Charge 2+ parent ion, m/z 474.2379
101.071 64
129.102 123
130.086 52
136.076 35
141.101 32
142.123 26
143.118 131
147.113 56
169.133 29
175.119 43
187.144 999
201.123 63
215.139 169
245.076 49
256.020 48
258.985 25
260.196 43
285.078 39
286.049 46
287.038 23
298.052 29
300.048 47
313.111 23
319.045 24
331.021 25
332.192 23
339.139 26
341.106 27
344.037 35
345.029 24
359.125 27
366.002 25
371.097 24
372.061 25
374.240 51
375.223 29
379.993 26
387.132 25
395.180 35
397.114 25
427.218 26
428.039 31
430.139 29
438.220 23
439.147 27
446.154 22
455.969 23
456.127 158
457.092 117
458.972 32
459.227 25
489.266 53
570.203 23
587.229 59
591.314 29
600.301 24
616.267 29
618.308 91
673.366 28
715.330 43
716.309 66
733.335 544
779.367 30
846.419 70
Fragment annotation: 147.11 (y1); 260.20 (y2); 374.24 (y3); 489.27 (y4); 618.31 (y5); 733.34 (y6); 846.42 (y7); 215.14 (b2); 129.10 (y1-H2O); 130.09 (y1-NH3); 600.30 (y5-H2O); 715.33 (y6-H2O); 716.31 (y6-NH3); 187.14 (a2); 245.08 (int DE)
Likeliest peptide: TLDEDNLK [very high]
Modifications: none; Elemental formula: C39H66N10O17; Calculated mass: 946.4607 Da; Mass error: +0.5 ppm; Share of listed intensity explained: 57%; Backbone bonds with an ion: 7 of 7; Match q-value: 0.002; Protein match: Heat shock 70 kDa protein cognate 4 (Hsc70-4, P11147); Protein's organism: Drosophila melanogaster; Precursor neutral mass: 946.461 Da

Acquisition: The biological source of the sample is Drosophila melanogaster. Experimental condition: material: cells. The proteins underwent trypsin digestion. Mass spectrometer Q Exactive HF, fragmentation HCD.